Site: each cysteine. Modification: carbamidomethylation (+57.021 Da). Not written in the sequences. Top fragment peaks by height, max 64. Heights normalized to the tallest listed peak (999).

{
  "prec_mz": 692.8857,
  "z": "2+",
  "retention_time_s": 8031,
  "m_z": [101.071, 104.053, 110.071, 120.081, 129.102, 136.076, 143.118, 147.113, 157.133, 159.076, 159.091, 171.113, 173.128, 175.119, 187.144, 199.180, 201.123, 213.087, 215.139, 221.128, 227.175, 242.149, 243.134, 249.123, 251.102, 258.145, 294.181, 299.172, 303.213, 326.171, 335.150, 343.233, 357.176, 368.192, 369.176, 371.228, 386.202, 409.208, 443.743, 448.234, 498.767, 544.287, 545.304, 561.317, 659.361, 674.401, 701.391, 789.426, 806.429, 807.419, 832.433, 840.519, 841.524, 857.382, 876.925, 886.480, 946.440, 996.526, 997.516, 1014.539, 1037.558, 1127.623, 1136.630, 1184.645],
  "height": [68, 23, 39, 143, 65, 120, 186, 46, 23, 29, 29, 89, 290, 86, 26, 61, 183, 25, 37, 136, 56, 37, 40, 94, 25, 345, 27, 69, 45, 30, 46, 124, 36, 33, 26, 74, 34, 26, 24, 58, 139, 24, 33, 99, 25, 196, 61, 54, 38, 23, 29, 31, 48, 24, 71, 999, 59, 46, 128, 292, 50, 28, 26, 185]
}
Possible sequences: {"SIGIQPDILICR": "moderate, 70%", "SIGIQPDILLCR": "very weak, 30%"}
Measured neutral mass: 1383.757 Da
Matched peaks (top candidate):
- 175.119: y1
- 335.150: y2
- 448.234: y3
- 561.317: y4
- 674.401: y5
- 789.426: y6
- 886.480: y7
- 443.743: y7^2
- 1014.539: y8
- 1127.623: y9
- 1184.645: y10
- 201.123: b2
- 258.145: b3
- 371.228: b4
- 544.287: y4-NH3
- 996.526: y8-H2O
- 997.516: y8-NH3
- 498.767: y8-H2O^2
- 807.419: b8-NH3
- 173.128: a2
- 343.233: a4
- 143.118: internal-IG-CO
- 171.113: internal-IG
- 199.180: internal-IL-CO
- 213.087: internal-PD
- 227.175: internal-IL
- 242.149: internal-IQ
- 299.172: internal-GIQ
- 326.171: internal-PDI
- 101.071: immonium Q

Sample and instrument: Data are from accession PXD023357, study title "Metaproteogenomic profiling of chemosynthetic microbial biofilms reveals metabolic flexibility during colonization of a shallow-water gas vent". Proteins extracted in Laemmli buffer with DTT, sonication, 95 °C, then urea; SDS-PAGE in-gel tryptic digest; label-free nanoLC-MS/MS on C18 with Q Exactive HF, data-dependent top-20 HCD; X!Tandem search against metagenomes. The sample: organism: microbial mat metagenome (Epsilon- and Gammaproteobacteria); material: filamentous microbial biofilm; setting: shallow-water marine gas vent, about 3 m depth; extract: total protein, Laemmli buffer and urea, in-gel trypsin digest; method: label-free nanoLC-MS/MS, C18, Q Exactive HF, data-dependent acquisition. The peptides come from proteins digested with trypsin.